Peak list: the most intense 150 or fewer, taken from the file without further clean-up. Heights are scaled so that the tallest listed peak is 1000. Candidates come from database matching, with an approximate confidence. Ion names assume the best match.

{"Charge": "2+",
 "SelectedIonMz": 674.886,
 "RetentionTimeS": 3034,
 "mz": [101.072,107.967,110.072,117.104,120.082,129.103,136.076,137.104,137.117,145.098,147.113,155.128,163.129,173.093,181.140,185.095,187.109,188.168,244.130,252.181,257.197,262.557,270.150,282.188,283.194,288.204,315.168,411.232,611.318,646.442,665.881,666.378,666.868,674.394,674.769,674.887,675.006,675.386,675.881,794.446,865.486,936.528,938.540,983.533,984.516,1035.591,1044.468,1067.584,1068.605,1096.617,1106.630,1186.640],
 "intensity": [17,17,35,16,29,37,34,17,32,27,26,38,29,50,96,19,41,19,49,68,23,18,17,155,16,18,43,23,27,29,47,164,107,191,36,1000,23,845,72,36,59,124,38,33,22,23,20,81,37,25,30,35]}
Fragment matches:
136.08 imm(Y)
163.13 y1-18
181.14 y1
282.19 y2
283.19 y2 M+1
411.23 y3
646.44 b6
665.88 precursor-18^2
666.38 precursor-17^2
674.89 precursor^2
675.39 precursor^2 M+1
938.54 b8
1067.58 b9
1186.64 y10
Top hit: R[+6.0201]ISGLIYEETR[+6.0201]
Probability: 99%
Modifications: a heavy SILAC label on R1 and a heavy SILAC label on R11; Elemental formula: C46[13C]12H97N17O19; Monoisotopic mass: 1347.7549 Da; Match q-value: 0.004; Organism: Homo sapiens; Residues whose order the peaks leave open: I2-I6, Y7-E8

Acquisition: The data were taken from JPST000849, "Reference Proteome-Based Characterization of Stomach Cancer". Derived from Homo sapiens. Sample conditions: strain: SNU-16; material: cells; health: stomach cancer; fraction: fraction 6. The digest was prepared with trypsin. Fragmentation was carried out by HCD, with Q Exactive as the instrument.